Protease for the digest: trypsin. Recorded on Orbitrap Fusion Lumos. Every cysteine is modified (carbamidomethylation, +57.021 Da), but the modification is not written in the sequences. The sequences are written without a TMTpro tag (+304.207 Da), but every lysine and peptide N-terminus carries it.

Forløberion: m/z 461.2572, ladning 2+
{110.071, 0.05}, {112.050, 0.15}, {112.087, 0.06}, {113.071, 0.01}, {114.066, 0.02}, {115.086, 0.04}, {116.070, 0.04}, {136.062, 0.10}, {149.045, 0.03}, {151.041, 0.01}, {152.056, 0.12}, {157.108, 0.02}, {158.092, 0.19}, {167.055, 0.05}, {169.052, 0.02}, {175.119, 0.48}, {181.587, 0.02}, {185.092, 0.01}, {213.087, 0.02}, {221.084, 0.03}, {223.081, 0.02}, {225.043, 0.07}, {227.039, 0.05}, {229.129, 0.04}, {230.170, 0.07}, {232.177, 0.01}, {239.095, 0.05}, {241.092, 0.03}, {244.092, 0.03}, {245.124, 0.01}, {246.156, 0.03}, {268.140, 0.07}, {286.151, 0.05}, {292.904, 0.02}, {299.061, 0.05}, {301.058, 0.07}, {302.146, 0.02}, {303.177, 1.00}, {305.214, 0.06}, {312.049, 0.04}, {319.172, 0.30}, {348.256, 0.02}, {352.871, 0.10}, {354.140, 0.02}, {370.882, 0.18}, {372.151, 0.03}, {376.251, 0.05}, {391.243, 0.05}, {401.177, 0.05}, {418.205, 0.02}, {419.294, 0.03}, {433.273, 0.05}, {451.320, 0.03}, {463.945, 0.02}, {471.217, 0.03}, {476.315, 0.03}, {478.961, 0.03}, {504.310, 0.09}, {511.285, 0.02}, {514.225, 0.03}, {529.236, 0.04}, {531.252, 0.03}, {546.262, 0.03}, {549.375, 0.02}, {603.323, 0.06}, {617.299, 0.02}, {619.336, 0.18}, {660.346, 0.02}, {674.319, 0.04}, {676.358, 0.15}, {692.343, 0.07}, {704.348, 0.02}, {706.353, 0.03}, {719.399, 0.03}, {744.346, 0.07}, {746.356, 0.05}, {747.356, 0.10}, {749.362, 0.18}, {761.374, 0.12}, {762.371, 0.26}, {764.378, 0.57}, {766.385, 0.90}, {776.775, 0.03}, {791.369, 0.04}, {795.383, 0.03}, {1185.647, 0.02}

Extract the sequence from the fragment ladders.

The precursor sits at m/z 461.2572 with charge 2+, so the neutral mass is 920.500 Da.

y ladder (C-terminus first), start = water + proton (19.018):
y1 175.119: +156.101 = R
y2 246.156: +71.037 = A
y3 303.177: +57.021 = G
y4 418.205: +115.028 = D
y? 546.262: +128.057 = a gap that could be Q, or A + G
MH+ exceeds the last y ion by 375.25, corresponding to A with the terminal +304.21

b series, read from the N-terminus, beginning at a proton (1.007):
b1 376.251: +375.244 = A with the terminal +304.21
b2 433.273: +57.022 = G
b3 504.310: +71.037 = A
b4 619.336: +115.026 = D
b5 676.358: +57.022 = G
Taking water and the last b ion from MH+ leaves 227.14 = a gap that could be A + R, or L/I + N, or Q + V

The matched peptide is AGADGAR, calculated mass 920.500 Da.

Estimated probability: 99%
Ions assigned:
175.119  y1
246.156  y2
303.177  y3
418.205  y4
245.124  y5^2+
546.262  y6
376.251  b1
433.273  b2
504.310  b3
619.336  b4
676.358  b5
157.108  y1-H2O
158.092  y1-NH3
229.129  y2-NH3
286.151  y3-NH3
401.177  y4-NH3
529.236  y6-NH3
348.256  a1
476.315  a3
244.092  internal GAD
112.087  R-NH3 immonium
305.214  whole tag